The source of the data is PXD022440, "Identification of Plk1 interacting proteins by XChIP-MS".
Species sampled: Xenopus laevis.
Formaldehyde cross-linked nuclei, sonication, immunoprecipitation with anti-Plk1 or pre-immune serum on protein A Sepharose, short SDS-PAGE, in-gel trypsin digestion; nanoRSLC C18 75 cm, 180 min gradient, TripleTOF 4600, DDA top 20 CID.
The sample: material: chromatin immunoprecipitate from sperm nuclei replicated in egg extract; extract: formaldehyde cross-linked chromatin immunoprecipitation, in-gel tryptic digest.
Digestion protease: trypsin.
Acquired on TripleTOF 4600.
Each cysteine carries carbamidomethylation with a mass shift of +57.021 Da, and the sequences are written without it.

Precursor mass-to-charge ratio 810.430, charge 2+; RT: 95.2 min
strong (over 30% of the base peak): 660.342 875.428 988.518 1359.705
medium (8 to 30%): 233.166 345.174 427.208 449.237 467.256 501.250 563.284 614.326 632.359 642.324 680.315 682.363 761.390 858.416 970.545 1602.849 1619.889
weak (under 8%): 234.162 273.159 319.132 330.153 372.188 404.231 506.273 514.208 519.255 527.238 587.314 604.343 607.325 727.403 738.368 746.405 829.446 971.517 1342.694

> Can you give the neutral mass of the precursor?
It is 1618.845 Da, since (m/z − 1.00728) × 2 gives that value.

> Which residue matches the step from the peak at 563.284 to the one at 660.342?
For a gap of 97.058, the match is proline (P), with residue mass 97.053.

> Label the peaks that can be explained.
{"449.24": "y4", "563.28": "y6 +GG", "660.34": "y7 +P", "761.39": "y8 +T", "875.43": "y9 +N", "988.52": "y10 +L", "1359.71": "y15", "519.26": "b6", "632.36": "b7 +L", "345.17": "y3-NH3", "642.32": "y7-H2O", "372.19": "y8-H2O 2+", "858.42": "y9-NH3", "1342.69": "y15-NH3", "501.25": "b6-H2O", "614.33": "b7-H2O", "233.17": "a2"}

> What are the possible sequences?
LFGGGSLLNTPGGSQSK, high

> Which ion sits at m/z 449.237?
Peak m/z 449.237 -> y4: the last 4 residues (SQSK), charge 1+.

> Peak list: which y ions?
y4, y6, y7, y8, y9, y10 and y15.